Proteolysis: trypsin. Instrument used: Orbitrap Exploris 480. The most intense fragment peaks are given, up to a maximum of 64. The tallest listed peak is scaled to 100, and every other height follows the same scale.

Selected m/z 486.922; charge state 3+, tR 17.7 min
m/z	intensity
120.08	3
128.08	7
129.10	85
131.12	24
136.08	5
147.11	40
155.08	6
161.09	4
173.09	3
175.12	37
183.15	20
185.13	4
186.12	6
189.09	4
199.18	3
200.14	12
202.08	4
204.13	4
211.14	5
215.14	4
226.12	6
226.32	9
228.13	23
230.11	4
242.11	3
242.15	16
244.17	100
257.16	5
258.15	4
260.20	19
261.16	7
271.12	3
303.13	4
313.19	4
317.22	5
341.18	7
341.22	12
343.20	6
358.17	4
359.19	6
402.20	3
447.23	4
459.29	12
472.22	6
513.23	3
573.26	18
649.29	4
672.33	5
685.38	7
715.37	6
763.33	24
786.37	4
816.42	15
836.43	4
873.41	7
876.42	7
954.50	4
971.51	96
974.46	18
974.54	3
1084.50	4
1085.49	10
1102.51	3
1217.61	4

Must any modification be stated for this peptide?
No, there is none to report.

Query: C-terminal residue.
Lysine [K].

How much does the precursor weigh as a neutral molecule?
The calculation (m/z − 1.00728) × 3 returns 1457.744 Da.

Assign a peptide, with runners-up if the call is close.
IQTSNVTNKNDPK
Certainty: near certain

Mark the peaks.
244.17 = y2, 129.10 = y1-H2O, 147.11 = y1, 242.15 = b2, 816.42 = y7, 341.18 = y3-H2O, 472.22 = int. NKND, 343.20 = b3, 359.19 = y3, 715.37 = y6, 1217.61 = y11, 358.17 = int. KND, 303.13 = int. TSN, 402.20 = int. TSNV

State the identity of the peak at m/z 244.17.
The identity of the m/z 244.17 peak is y2: the last 2 residues (PK), charge 1+.

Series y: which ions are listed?
y1, y2, y3, y6, y7 and y11.

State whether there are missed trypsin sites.
The missed-cleavage count is 1, with no cut after K9.